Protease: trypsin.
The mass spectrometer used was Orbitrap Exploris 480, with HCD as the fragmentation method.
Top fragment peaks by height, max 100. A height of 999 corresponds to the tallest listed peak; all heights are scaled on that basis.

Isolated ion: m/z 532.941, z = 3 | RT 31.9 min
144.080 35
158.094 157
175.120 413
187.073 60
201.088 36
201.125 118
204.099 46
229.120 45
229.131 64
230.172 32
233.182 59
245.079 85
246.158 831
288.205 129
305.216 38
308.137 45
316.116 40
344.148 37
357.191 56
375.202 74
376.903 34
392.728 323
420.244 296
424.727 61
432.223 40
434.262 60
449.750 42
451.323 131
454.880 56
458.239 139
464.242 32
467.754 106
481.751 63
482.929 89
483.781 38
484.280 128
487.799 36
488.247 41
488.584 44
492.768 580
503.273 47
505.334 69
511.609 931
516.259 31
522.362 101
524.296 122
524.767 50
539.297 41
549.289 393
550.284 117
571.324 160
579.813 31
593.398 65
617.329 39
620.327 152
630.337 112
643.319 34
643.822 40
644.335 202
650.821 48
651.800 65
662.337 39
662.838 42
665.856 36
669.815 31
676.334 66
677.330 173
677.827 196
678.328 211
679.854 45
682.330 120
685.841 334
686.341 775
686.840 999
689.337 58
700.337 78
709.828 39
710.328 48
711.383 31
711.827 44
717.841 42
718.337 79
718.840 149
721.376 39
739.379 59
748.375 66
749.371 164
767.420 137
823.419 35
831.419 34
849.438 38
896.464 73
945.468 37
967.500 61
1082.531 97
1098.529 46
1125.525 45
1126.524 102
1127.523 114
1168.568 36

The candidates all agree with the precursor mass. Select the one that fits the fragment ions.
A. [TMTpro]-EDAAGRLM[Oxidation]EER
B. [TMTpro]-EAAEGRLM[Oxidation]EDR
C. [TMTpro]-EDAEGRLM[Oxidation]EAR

C; [TMTpro]-EDAEGRLM[Oxidation]EAR. Counting the matched b and y ions gives 7 for A, 2 for B and 11 for C.

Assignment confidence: confident, 99%
Annotation:
mz,ion
175.12,y1+
246.16,y2+
375.20,y3+
424.73,y7++
524.77,y9++
434.26,b1+
549.29,b2+
620.33,b3+
749.37,b4+
481.75,b6++
676.33,b9++
158.09,y1-NH3+
229.13,y2-NH3+
357.19,y3-H2O+
458.24,y4-CH4SO+
571.32,y5-CH4SO+
831.42,y7-NH3+
392.73,y7-CH4SO++
492.77,y9-CH4SO++
516.26,y9-NH3++
945.47,b6-NH3+
721.38,a4+
511.61,precursor-CH4SO+++
316.12,int. DAE
305.22,whole tag